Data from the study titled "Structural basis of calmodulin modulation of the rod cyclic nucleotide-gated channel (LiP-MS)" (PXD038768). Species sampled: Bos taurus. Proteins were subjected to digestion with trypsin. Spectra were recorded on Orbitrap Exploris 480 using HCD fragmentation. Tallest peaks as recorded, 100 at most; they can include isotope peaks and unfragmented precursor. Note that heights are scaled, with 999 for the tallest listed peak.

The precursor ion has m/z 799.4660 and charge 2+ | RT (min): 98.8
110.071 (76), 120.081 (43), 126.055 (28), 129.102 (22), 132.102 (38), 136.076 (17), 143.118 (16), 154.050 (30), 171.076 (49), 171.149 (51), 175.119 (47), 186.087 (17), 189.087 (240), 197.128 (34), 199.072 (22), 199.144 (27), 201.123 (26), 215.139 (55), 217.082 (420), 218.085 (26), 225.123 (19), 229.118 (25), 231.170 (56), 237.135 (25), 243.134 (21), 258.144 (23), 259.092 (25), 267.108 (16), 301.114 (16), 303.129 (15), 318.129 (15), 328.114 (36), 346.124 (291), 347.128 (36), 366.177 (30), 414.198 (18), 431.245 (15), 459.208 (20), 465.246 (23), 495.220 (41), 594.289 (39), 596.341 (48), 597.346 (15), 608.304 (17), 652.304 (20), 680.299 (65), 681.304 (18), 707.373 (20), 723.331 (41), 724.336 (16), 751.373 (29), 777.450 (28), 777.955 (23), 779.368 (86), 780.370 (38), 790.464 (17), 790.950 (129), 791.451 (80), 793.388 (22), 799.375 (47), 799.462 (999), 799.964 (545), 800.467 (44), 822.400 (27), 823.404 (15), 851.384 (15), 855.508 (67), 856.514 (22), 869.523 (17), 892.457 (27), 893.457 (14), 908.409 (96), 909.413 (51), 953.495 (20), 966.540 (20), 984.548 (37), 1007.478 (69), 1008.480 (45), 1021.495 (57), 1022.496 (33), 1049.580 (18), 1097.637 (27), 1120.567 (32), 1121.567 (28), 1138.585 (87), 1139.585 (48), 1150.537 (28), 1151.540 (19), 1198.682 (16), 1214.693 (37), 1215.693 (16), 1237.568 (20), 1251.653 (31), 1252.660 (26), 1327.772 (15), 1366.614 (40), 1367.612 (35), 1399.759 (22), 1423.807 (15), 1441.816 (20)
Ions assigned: {"120.081": "imm. F", "175.119": "y1+", "790.464": "parent-H2O++", "790.950": "parent-NH3++", "791.451": "parent-NH3++ isotope", "799.462": "parent++", "799.964": "parent++ isotope", "800.467": "parent++ 2nd isotope", "869.523": "y8+", "1214.693": "y11+", "1215.693": "y11+ isotope", "1327.772": "y12+", "1423.807": "b13+", "1441.816": "y13+"}
Candidates, best first:
#1 RNLPFTPILASVNR (prob. 90%)
Formula: C72H120N22O19 | Monoisotopic mass: 1596.9100 Da | Intensity explained: 36% | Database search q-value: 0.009 | From protein: Choline transporter-like protein (SLC44A1, A0AAA9T4C9) | Protein positions: 446-459 | Protein's organism: Bos taurus | Observed mass: 1596.917 Da